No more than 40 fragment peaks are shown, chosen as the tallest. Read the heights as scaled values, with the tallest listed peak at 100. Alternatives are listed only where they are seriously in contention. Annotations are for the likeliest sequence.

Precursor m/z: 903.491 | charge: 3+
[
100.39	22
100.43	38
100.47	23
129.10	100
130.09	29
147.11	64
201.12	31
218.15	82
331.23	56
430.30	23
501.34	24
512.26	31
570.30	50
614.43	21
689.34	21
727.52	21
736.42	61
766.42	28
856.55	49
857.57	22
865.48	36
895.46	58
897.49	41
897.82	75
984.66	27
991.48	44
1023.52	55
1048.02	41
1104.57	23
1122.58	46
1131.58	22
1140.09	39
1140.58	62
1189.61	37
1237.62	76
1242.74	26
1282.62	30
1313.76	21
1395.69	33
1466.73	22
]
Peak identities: y1-H2O = 129.10 | y1-NH3 = 130.09 | y1 = 147.11 | a2 = 201.12 | y2 = 218.15 | y3 = 331.23 | y4 = 430.30 | y5 = 501.34 | b9^2 = 512.26 | b5 = 570.30 | y6 = 614.43 | b13-H2O^2 = 689.34 | y14^2 = 736.42 | b7 = 766.42 | y8 = 856.55 | b8 = 895.46 | prec-H2O^3 = 897.49 | prec-NH3^3 = 897.82 | b18^2 = 991.48 | b9 = 1023.52 | b19^2 = 1048.02 | b20^2 = 1104.57 | b10 = 1122.58 | b21-NH3^2 = 1131.58 | b21^2 = 1140.09 | b22^2 = 1189.61 | b11 = 1237.62 | y11 = 1242.74 | y12 = 1313.76 | b13 = 1395.69 | b14 = 1466.73
Potential peptides: {"DLNARPVEQVDGTAEEKEILAVLAK": "99%"}
Molecular formula: C117H198N32O41
Explained intensity: 83%
Cleavages seen: 16 of 24
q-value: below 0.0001
Organism: Akkermansia muciniphila
Neutral mass: 2707.451 Da
Stretches of unproven order: D1-R5, P6-V7, G12-T13, E15-K17

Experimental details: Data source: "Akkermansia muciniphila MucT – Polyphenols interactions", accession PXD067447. Sampled organism(s): Akkermansia muciniphila ATCC BAA-835. Sample conditions: strain: MucT (ATCC BAA-835); material: cells; medium: basal medium; treatment: vehicle control; time: 21 h. Protein digestion was performed with trypsin. Fragmentation was carried out by HCD, with Orbitrap Exploris 480 as the instrument.